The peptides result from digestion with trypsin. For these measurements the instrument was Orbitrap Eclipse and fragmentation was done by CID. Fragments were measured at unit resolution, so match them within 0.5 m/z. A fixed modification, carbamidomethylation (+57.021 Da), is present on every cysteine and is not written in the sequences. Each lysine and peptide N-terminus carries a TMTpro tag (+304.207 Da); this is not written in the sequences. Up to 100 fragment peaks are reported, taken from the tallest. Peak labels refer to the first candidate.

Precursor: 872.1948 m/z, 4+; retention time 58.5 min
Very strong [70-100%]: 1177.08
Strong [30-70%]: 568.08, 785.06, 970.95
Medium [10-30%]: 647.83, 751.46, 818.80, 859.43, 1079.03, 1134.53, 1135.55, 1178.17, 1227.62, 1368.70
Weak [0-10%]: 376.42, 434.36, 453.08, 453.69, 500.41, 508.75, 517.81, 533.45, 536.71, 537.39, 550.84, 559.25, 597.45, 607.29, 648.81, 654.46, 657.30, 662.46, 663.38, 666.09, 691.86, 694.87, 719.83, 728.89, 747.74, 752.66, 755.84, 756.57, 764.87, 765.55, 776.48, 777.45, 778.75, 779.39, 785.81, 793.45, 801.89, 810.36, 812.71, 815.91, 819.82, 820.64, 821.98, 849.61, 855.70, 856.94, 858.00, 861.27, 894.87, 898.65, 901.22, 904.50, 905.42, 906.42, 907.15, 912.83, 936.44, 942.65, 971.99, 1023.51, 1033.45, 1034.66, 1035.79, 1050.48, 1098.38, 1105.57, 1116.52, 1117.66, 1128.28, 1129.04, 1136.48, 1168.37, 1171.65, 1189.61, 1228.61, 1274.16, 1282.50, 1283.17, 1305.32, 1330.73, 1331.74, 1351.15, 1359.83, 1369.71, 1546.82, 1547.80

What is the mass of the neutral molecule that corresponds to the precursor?
3484.750 Da, calculated as (m/z − 1.00728) × 4.

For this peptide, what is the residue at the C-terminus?
R, that is, arginine.

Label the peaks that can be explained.
654.46 = y6 | 751.46 = y7 | 376.42 = y7^2 | 1023.51 = y10 | 970.95 = y15^2 | 1079.03 = y17^2 | 1128.28 = y18^2 | 1177.08 = y19^2 | 785.06 = y19^3 | 1227.62 = y20^2 | 818.80 = y20^3 | 533.45 = b2 | 662.46 = b3 | 776.48 = b4 | 905.42 = b5 | 1033.45 = b6 | 1134.53 = b7 | 568.08 = b7^2 | 1546.82 = b11 | 663.38 = b3 M+1 | 777.45 = b4 M+1 | 906.42 = b5 M+1 | 1135.55 = b7 M+1 | 1547.80 = b11 M+1

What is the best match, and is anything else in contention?
EVENEQTPVSEPEEEKGSQPGPPVER (0.99)

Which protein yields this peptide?
Band 4.1-like protein 2 (Epb41l2, O70318), residues 29 to 54.

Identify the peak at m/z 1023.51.
The signal at m/z 1023.51 corresponds to y10, namely the last 10 residues (GSQPGPPVER), charge 1+.

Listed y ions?
y6, y7, y10, y15, y17, y18, y19 and y20.

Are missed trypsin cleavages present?
Yes: after K16 (1 in all).